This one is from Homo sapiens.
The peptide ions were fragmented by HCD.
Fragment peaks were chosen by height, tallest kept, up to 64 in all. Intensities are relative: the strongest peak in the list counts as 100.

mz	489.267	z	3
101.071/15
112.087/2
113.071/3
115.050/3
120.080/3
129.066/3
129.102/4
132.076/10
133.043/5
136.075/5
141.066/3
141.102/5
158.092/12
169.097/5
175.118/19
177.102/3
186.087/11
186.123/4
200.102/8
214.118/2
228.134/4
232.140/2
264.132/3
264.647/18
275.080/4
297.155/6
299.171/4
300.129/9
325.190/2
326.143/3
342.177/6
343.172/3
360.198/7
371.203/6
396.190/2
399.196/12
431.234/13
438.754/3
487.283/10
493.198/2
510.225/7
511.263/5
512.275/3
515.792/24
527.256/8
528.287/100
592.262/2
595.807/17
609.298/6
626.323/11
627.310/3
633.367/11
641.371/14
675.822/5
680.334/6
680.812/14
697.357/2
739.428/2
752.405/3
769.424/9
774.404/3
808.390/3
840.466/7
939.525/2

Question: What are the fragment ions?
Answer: y1 at 175.118, y2 at 232.140, y3 at 360.198, y4 at 431.234, y5 at 528.287, y5++ at 264.647, y6 at 641.371, y7 at 769.424, y8 at 840.466, y9 at 939.525, b2 at 186.087, b3 at 300.129, b4 at 399.196, b5 at 527.256, b6 at 626.323, b7 at 697.357, y3-NH3 at 343.172, y5-NH3 at 511.263, y7-NH3 at 752.405, b5-NH3 at 510.225, b6-NH3 at 609.298, b7-NH3 at 680.334, b8-NH3 at 808.390, a2 at 158.092, a4 at 371.203, internal-PA-CO at 141.102, internal-PA at 169.097, internal-NV-CO at 186.123, internal-AQ at 200.102, internal-NV at 214.118, internal-VQ at 228.134, internal-PAQ at 297.155, internal-QVA at 299.171, internal-NVQ at 342.177, immonium Q at 101.071, immonium R-NH3 at 112.087

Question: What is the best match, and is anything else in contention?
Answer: NANVQVAQLPAQGR
Confidence: 0.99

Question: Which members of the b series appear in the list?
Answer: b2, b3, b4, b5, b6 and b7.

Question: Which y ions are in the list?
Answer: y1, y2, y3, y4, y5, y6, y7, y8 and y9.